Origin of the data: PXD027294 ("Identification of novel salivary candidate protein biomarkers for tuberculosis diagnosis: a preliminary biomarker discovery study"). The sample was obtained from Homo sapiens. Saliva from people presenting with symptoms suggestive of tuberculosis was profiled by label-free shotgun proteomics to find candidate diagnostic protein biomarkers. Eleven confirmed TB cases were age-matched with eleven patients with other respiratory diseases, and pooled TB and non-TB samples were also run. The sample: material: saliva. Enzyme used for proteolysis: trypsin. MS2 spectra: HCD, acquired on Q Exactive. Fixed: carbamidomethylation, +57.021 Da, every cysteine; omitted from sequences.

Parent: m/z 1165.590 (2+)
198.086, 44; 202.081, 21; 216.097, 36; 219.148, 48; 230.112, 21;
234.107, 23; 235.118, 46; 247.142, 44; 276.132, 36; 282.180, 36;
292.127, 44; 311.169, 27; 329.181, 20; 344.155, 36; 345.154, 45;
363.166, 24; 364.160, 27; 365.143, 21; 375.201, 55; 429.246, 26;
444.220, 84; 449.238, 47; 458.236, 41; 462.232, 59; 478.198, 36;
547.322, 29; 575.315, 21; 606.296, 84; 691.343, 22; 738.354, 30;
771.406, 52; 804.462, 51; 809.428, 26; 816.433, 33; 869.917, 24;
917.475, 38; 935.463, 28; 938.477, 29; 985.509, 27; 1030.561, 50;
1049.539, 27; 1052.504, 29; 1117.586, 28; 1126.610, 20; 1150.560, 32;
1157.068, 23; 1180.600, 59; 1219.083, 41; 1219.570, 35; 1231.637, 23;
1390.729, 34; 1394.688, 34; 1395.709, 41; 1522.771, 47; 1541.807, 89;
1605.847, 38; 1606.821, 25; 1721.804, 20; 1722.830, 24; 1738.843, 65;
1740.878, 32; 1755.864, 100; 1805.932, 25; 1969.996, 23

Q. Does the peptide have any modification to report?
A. The answer is no.

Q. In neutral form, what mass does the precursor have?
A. Result 2329.165 Da; calc: (m/z − 1.00728) × 2.

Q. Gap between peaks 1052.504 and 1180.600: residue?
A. The residue matching the gap of 128.096 is lysine (K), residue mass 128.095.

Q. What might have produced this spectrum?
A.
1. VFQSLPHENKPLTLSNYQTN (confident, 99%)

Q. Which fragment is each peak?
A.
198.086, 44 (?); 202.081, 21 (?); 216.097, 36 (y(2)-H2O); 219.148, 48 (a(2)); 230.112, 21 (?);
234.107, 23 (y(2)); 235.118, 46 (?); 247.142, 44 (b(2)); 276.132, 36 (?); 282.180, 36 (?);
292.127, 44 (?); 311.169, 27 (int(QSL-H2O)); 329.181, 20 (int(QSL)); 344.155, 36 (y(3)-H2O); 345.154, 45 (int(FQS-H2O));
363.166, 24 (int(FQS)); 364.160, 27 (int(PHE)); 365.143, 21 (int(SNY)); 375.201, 55 (b(3)); 429.246, 26 (?);
444.220, 84 (b(4)-H2O); 449.238, 47 (?); 458.236, 41 (?); 462.232, 59 (b(4)); 478.198, 36 (int(PHEN));
547.322, 29 (a(5)); 575.315, 21 (b(5)); 606.296, 84 (int(PHENK)); 691.343, 22 (?); 738.354, 30 (?);
771.406, 52 (?); 804.462, 51 (?); 809.428, 26 (b(7)); 816.433, 33 (?); 869.917, 24 (y(15)-NH3++);
917.475, 38 (?); 935.463, 28 (?); 938.477, 29 (b(8)); 985.509, 27 (?); 1030.561, 50 (?);
1049.539, 27 (?); 1052.504, 29 (b(9)); 1117.586, 28 (?); 1126.610, 20 (?); 1150.560, 32 (y(10));
1157.068, 23 (parent-NH3++); 1180.600, 59 (b(10)); 1219.083, 41 (?); 1219.570, 35 (?); 1231.637, 23 (?);
1390.729, 34 (b(12)); 1394.688, 34 (?); 1395.709, 41 (?); 1522.771, 47 (?); 1541.807, 89 (?);
1605.847, 38 (?); 1606.821, 25 (?); 1721.804, 20 (?); 1722.830, 24 (?); 1738.843, 65 (y(15)-NH3);
1740.878, 32 (?); 1755.864, 100 (y(15)); 1805.932, 25 (b(16)); 1969.996, 23 (?)